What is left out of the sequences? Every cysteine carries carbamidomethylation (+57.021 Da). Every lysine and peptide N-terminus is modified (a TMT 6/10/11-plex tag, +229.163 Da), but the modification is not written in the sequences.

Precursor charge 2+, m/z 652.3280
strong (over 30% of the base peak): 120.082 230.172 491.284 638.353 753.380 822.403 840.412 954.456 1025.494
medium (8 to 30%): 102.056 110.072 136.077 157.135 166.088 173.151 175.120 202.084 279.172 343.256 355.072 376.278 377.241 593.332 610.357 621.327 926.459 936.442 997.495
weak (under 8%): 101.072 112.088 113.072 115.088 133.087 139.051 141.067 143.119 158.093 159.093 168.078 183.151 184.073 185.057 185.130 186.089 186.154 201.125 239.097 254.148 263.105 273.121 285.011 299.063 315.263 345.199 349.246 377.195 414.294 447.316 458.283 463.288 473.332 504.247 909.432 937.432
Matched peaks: 166.09 y1+ | 279.17 y2+ | 377.24 b1+ | 491.28 b2+ | 638.35 b3+ | 753.38 b4+ | 840.41 b5+ | 954.46 b6+ | 1025.49 b7+ | 621.33 b3-NH3+ | 822.40 b5-H2O+ | 936.44 b6-H2O+ | 937.43 b6-NH3+ | 349.25 a1+ | 463.29 a2+ | 610.36 a3+ | 926.46 a6+ | 997.50 a7+ | 157.14 int AL-CO | 158.09 int NA-CO | 184.07 int SN-H2O | 185.13 int AL | 186.09 int NA | 202.08 int SN | 263.11 int FD | 273.12 int SNA | 120.08 imm(F) | 230.17 whole tag
First choice: FNFDSNALF [almost certain, 99%]
PTMs: only the fixed ones
Chemical formula: C59[13C]4H87N12[15N]O17
Intensity explained: 74%
Backbone bonds with an ion: 8 of 8
Protein: Succinate--CoA ligase [ADP-forming] subunit beta (sucC, Q0KE75)
Cleavage: one end was not made by the enzyme
Stretches of unproven order: none

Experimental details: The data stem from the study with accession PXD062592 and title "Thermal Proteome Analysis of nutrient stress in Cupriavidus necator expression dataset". In terms of species, the sample is from Cupriavidus necator H16. Sample details: strain: H16; material: cells. The proteins were cleaved with trypsin. Acquisition instrument: Q Exactive. These are deconvoluted peaks, so an ion of higher charge, the precursor included, can appear at its 1+ m/z.